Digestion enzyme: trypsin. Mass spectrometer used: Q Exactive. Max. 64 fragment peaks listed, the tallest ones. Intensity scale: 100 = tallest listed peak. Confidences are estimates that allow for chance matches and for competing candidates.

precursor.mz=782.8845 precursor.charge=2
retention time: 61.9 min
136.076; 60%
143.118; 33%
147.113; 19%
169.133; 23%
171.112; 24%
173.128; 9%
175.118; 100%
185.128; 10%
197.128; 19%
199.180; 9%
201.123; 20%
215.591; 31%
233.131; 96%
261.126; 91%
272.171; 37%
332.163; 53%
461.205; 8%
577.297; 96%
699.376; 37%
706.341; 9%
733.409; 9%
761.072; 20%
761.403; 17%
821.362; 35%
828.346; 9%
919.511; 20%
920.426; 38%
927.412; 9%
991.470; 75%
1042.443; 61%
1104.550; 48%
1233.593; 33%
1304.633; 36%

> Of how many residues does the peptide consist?
Residue count: 14.

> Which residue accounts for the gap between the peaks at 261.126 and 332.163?
Gap 71.037: alanine (A), residue mass 71.037.

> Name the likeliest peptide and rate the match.
M[Oxidation]LAELAVN[Deamidated]EPEGFK [firm]

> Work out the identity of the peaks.
143.118: internal AV-CO, 147.113: y1, 171.112: internal AV, 185.128: internal LA, 197.128: b2-CH4SO, 233.131: a2, 261.126: b2, 332.163: b3, 461.205: b4, 577.297: y5, 706.341: y6, 821.362: y7, 920.426: y8, 991.470: y9, 1104.550: y10, 1233.593: y11, 1304.633: y12

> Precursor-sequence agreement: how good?
Calculation gives m/z 782.8818, hence an error of +3.4 ppm.